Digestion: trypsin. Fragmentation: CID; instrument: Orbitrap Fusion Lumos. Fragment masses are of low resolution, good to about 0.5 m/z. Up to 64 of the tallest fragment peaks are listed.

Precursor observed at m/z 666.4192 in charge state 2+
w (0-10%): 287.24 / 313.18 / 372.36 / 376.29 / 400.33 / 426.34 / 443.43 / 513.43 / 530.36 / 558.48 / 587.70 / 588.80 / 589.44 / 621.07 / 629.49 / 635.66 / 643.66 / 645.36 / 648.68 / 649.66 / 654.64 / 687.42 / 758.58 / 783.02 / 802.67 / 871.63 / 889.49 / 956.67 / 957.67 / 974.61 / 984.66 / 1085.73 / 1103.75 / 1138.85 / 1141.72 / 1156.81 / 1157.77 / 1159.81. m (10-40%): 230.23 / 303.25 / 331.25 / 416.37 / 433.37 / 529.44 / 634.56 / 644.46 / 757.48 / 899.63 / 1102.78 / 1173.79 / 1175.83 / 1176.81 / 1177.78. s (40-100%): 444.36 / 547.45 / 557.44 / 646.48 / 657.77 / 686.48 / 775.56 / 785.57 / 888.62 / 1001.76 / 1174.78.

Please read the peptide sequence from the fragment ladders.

A precursor at m/z 666.4192 with charge 2+ means a neutral mass of 1330.824 Da.

Start at 19.018 (water plus a proton) and follow the y series from the C-terminus:
y1 376.29: +357.27 = K(+229.16)
y2 433.37: +57.08 = G
y3 547.45: +114.08 = N
y4 646.48: +99.03 = V
y5 775.56: +129.08 = E
y6 888.62: +113.06 = L/I
y7 1001.76: +113.14 = L/I
How far from the last y ion to MH+? 330.07 = T with the terminal +229.16

Start at 1.007 (a proton) and follow the b series from the N-terminus:
b1 331.25: +330.24 = T with the terminal +229.16
b2 444.36: +113.11 = L/I
b3 557.44: +113.08 = L/I
b4 686.48: +129.04 = E
b5 785.57: +99.09 = V
b6 899.63: +114.06 = N
b7 956.67: +57.04 = G
Gap between the last b ion and the whole peptide (MH+, less water): 357.15 = K(+229.16)

For the matched peptide, [TMT6plex]-TIIEVNGK[TMT6plex], the calculated mass is 1330.823 Da. The mass differences alone cannot distinguish L from I.

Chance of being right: 99%
Peak assignments:
prec-H2O 2+ 657.77
y6 888.62
y5 775.56
b4 686.48
y4 646.48
y3 547.45
b2 444.36
b3 557.44
y7 1001.76
b5 785.57
b1 331.25
y2 433.37
b6 899.63
a2 or y2-NH3 416.37
y5-H2O 757.48
a1 303.25
a3 or y3-H2O 529.44
y1 376.29
b2-H2O 426.34
b7 956.67
y6 isotope 889.49
b4 isotope 687.42
b3 isotope 558.48
y4-NH3 629.49
y7-NH3 984.66
b7 isotope 957.67